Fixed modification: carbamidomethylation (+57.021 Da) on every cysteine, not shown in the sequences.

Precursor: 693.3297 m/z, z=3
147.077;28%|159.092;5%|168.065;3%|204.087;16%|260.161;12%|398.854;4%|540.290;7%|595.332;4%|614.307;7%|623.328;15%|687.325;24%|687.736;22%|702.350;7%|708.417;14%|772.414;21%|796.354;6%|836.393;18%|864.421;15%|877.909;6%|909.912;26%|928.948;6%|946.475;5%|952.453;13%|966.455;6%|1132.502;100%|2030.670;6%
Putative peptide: NTRTTQWEDPRTQGM(ox)IQ
Probability correct: 90%
Next best: none
Modified residues: oxidation on M15; Molecular formula: C85H136N28O31S; Calculated mass: 2076.9647 Da; Precursor error: +1.2 ppm; Backbone bonds with an ion: 5 of 16; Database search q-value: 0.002; Species: Mus musculus; Stretches of unproven order: N1-Q6, W7-D9, P10-G14
Peak labels:
147.077,y1
260.161,y2
946.475,y8
702.350,b6
1132.502,b9
836.393,b14^2
909.912,b15^2
966.455,b16^2
687.325,p-18^3
540.290,internal PRTQG
159.092,imm W

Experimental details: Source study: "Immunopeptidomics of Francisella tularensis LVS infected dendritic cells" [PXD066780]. MHC-II (I-Ab) complexes were immunoprecipitated with Y-3P antibody, acid-eluted and cleaned by SCX and C18 solid-phase extraction. Bacterial pellets were lysed in SDC and digested with Lys-C/trypsin. Nano-LC C18 reversed phase with positive-mode HCD DDA on a Q Exactive. The peptides went into the measurement without being digested by a protease. Mass spectrometer used: Q Exactive.